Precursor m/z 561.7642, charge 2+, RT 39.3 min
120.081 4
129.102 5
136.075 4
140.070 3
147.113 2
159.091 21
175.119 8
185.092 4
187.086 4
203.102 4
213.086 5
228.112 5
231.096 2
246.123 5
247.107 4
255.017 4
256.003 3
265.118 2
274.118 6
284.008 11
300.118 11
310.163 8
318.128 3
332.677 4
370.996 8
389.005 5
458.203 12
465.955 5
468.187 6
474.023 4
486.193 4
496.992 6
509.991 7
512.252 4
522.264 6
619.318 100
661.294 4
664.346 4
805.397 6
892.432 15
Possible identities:
#1 ETSWPAFER, almost certain
Chemical formula: C51H71N13O16
Precursor mass error: -0.3 ppm
Matched intensity: 63%
Bonds covered: 5 of 8
Organism: Homo sapiens
Order taken from the database: E1-T2, A6-E8
Identified fragments:
120.081 4 immonium F
129.102 5 n/a
136.075 4 n/a
140.070 3 n/a
147.113 2 n/a
159.091 21 immonium W
175.119 8 y(1)
185.092 4 n/a
187.086 4 n/a
203.102 4 a(2)
213.086 5 b(2)-H2O
228.112 5 n/a
231.096 2 b(2)
246.123 5 int SW-CO
247.107 4 n/a
255.017 4 n/a
256.003 3 n/a
265.118 2 n/a
274.118 6 int SW
284.008 11 n/a
300.118 11 b(3)-H2O
310.163 8 y(5)++
318.128 3 b(3)
332.677 4 n/a
370.996 8 n/a
389.005 5 n/a
458.203 12 n/a
465.955 5 n/a
468.187 6 n/a
474.023 4 n/a
486.193 4 b(4)-H2O
496.992 6 n/a
509.991 7 n/a
512.252 4 n/a
522.264 6 y(4)
619.318 100 y(5)
661.294 4 n/a
664.346 4 n/a
805.397 6 y(6)
892.432 15 y(7)

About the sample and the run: The sample originates from Homo sapiens. Acquired with HCD fragmentation.